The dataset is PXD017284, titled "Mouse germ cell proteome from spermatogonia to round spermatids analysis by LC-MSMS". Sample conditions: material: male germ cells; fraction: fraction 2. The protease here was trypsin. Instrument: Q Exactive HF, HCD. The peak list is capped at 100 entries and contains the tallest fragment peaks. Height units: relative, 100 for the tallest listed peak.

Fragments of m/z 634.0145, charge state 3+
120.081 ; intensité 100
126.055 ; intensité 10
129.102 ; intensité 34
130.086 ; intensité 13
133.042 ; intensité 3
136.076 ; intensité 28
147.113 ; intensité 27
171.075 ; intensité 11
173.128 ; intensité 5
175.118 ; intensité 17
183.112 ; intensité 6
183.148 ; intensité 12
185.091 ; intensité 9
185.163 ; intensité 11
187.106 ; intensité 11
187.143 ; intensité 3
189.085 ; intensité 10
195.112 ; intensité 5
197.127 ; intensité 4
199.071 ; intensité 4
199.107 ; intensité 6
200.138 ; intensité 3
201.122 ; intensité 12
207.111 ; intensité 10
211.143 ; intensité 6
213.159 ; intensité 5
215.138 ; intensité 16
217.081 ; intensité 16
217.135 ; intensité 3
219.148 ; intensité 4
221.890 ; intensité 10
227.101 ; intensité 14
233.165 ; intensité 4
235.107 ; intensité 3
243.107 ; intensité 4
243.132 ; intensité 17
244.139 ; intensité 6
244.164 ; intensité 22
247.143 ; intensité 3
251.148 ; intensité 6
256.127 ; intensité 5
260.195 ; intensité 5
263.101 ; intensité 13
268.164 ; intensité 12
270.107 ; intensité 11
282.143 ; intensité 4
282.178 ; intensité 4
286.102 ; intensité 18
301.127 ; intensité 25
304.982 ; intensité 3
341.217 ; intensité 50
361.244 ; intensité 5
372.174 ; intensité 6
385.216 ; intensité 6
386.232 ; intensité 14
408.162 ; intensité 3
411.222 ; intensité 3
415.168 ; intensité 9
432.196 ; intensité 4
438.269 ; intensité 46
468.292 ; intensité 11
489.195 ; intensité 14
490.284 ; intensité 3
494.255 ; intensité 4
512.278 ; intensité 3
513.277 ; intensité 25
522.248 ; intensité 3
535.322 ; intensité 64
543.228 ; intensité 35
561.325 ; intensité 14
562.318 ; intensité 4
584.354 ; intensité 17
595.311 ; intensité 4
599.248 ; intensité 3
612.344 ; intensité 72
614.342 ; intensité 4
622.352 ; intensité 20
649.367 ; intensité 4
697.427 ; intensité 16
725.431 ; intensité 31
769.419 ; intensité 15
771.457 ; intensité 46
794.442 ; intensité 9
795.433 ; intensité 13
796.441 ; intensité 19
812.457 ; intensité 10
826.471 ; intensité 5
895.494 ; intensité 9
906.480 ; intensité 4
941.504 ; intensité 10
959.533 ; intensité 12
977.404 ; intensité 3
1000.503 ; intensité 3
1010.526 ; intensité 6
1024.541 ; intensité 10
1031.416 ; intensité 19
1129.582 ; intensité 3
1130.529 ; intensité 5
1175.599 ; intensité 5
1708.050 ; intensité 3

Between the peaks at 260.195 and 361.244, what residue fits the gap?
The step is 101.049; threonine (T) has residue mass 101.048 and matches it.

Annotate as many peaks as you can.
- y1, 147.113
- y2, 260.195
- y3, 361.244
- y4, 490.284
- y5, 561.325
- y7, 771.457
- y7++, 386.232
- y9, 959.533
- y11, 1175.599
- b3, 385.216
- b5, 513.277
- b6, 612.344
- b7, 725.431
- b8, 812.457
- b9, 941.504
- b11, 1129.582
- y1-H2O, 129.102
- y1-NH3, 130.086
- b6-NH3, 595.311
- b8-H2O, 794.442
- b8-NH3, 795.433
- b10-H2O, 1010.526
- a7, 697.427
- PIA internal, 282.178
- GAVI internal, 341.217
- PIAE internal, 411.222

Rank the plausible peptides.
RIDGAVISESTPIAETIK
Conf.: near certain
Also possible: none close

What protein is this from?
Lamina-associated polypeptide 2, isoforms beta/delta/epsilon/gamma (Tmpo, Q61029), residues 268 to 285.